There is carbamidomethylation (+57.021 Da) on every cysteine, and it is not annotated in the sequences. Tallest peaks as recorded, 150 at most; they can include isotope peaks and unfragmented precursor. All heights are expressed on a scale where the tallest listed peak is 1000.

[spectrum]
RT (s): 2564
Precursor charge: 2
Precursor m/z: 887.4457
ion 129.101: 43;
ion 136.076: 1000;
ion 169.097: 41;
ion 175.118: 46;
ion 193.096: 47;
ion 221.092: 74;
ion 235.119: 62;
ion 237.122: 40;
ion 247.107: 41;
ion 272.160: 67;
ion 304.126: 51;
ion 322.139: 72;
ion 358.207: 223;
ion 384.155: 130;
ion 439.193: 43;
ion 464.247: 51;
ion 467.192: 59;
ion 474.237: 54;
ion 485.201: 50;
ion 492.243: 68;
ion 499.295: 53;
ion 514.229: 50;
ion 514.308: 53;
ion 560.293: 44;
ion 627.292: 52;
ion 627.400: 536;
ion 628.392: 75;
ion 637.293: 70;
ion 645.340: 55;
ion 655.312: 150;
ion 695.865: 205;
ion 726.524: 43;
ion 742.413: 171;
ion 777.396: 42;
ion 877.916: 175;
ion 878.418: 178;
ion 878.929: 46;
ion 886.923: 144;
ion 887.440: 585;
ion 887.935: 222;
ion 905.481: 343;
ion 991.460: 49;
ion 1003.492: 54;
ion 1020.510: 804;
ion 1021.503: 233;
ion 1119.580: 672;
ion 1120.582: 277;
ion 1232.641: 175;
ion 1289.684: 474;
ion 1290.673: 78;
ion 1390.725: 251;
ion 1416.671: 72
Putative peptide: YGYTGLVDYDLRPGGK
Confidence: 99%
Modifications: none | Molecular formula: C81H120N20O25 | Monoisotopic mass: 1772.8733 Da | Precursor mass error: +2.0 ppm | Cleavages seen: 11 of 15 | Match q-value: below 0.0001 | Species: Amycolatopsis mediterranei | Measured neutral mass: 1772.877 Da | Order taken from the database: Y1-G2, P13-K16
Fragment assignments: 358.207 = y4; 514.308 = y5; 627.400 = y6; 742.413 = y7; 905.481 = y8; 1020.510 = y9; 1119.580 = y10; 560.293 = y10^2; 1232.641 = y11; 1289.684 = y12; 645.340 = y12^2; 1390.725 = y13; 695.865 = y13^2; 777.396 = y14^2; 221.092 = b2; 384.155 = b3; 485.201 = b4; 655.312 = b6; 1416.671 = b12; 129.101 = y1-H2O; 1003.492 = y9-NH3; 467.192 = b4-H2O; 637.293 = b6-H2O; 193.096 = a2; 887.440 = prec^2; 272.160 = internal TGL; 304.126 = internal GYT-H2O; 322.139 = internal GYT; 136.076 = imm(Y); 887.935 = prec^2+i; 1120.582 = y10+i

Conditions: The biological material was derived from Amycolatopsis mediterranei S699. Sample conditions: material: cells. The enzyme used for digestion was trypsin. Note that the instrument was Q Exactive.